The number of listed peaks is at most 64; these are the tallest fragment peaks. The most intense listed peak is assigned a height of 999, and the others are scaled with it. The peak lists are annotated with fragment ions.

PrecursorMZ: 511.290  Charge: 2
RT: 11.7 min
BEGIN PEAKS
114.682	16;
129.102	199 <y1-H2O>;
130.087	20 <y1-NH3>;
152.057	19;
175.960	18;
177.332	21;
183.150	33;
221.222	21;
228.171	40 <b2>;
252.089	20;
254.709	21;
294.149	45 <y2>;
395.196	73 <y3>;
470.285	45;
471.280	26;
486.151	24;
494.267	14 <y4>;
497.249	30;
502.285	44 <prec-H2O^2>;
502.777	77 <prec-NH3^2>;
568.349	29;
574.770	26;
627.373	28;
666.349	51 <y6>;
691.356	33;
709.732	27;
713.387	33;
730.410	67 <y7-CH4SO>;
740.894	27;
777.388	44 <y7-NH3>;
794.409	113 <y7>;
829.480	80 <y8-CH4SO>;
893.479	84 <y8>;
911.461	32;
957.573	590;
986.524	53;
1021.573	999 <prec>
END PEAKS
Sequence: KVQTAVTM[Oxidation]K
Certainty: secure, 99%
PTMs: oxidation on M8 | Elemental formula: C43H80N12O14S | Theoretical neutral mass: 1020.5638 Da | Share of listed intensity explained: 62% | Cleavages seen: 6 of 8 | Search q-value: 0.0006 | Protein match: Charged multivesicular body protein 1a (CHMP1A, Q9HD42) | Order taken from the database: T4-A5, M8-K9

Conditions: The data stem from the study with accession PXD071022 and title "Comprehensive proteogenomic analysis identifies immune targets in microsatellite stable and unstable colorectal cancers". Species of origin: Homo sapiens. Experimental condition: material: primary tumor tissue (sigmoid colon); clinical group: colon adenocarcinoma; extract: HLA class I peptides (W6/32 immunoprecipitation). Prep note: protease digestion skipped. Tandem mass spectra were obtained on Orbitrap Ascend.